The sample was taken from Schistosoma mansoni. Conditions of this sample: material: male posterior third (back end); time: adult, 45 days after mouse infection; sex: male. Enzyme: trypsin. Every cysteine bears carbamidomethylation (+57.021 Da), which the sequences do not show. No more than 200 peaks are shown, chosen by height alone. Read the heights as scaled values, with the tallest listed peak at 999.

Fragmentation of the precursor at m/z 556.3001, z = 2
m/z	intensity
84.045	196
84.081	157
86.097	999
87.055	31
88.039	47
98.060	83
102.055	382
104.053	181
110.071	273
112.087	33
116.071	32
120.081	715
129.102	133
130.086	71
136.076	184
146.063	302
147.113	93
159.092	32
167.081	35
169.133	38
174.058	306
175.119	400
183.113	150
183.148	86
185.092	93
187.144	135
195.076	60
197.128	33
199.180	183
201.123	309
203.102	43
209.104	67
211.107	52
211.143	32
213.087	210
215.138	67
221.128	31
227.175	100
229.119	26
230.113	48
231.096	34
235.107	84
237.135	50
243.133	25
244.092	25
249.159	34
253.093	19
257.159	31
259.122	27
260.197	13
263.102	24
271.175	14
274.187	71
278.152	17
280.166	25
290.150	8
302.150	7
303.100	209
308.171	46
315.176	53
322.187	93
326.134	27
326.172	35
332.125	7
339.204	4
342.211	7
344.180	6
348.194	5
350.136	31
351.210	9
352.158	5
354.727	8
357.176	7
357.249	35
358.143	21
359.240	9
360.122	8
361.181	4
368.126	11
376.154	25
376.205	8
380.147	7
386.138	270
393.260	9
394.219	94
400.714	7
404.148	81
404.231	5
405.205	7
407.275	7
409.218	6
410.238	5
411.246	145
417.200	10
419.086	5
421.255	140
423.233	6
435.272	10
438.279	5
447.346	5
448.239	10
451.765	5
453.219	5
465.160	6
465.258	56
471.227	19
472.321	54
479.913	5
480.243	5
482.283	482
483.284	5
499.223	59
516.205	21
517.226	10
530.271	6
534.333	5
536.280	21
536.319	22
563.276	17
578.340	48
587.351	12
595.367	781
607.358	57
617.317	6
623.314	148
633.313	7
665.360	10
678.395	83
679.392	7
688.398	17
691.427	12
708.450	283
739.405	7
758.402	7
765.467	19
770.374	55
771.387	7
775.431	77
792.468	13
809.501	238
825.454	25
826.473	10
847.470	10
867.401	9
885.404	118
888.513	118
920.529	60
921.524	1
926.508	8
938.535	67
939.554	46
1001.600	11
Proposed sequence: (+42.01)-METIIAHVR (prob. 99%)
PTMs: acetylation on the N-terminus
Formula: C48H82N14O14S
Calculated monoisotopic mass: 1110.5856 Da
Precursor error: +0.1 ppm
Explained intensity: 63%
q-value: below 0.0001
Protein: Protein kinase (A0A3Q0KIA3)
Species: Schistosoma mansoni
Precursor neutral mass: 1110.586 Da
Residues whose order the peaks leave open: none
Ions assigned: 84.045 is Imm-E-H2O; 86.097 is Imm-L/I; 102.055 is Imm-E; 104.053 is Imm-M; 110.071 is Imm-H; 112.087 is Imm-R-NH3; 146.063 is a1; 174.058 is b1; 175.119 is y1; 187.144 is int(TI-CO); 197.128 is int(TI-H2O); 199.180 is int(II-CO); 203.102 is int(ET-CO); 209.104 is int(AH); 213.087 is int(ET-H2O); 215.138 is int(TI); 227.175 is int(II); 231.096 is int(ET); 237.135 is int(HV); 257.159 is y2-NH3; 274.187 is y2; 303.100 is b2; 308.171 is int(AHV); 322.187 is int(IAH); 326.172 is int(ETI-H2O); 344.180 is int(ETI); 354.727 is y6^2+; 376.154 is a3; 386.138 is b3-H2O; 394.219 is y3-NH3; 404.148 is b3; 411.246 is y3; 421.255 is int(IAHV); 435.272 is int(IIAH); 465.258 is y4-NH3; 482.283 is y4; 483.284 is y4 13C; 499.223 is b4-H2O; 517.226 is b4; 578.340 is y5-NH3; 595.367 is y5; 691.427 is y6-NH3; 708.450 is y6; 792.468 is y7-NH3; 809.501 is y7; 920.529 is y8-H2O; 921.524 is y8-H2O 13C; 938.535 is y8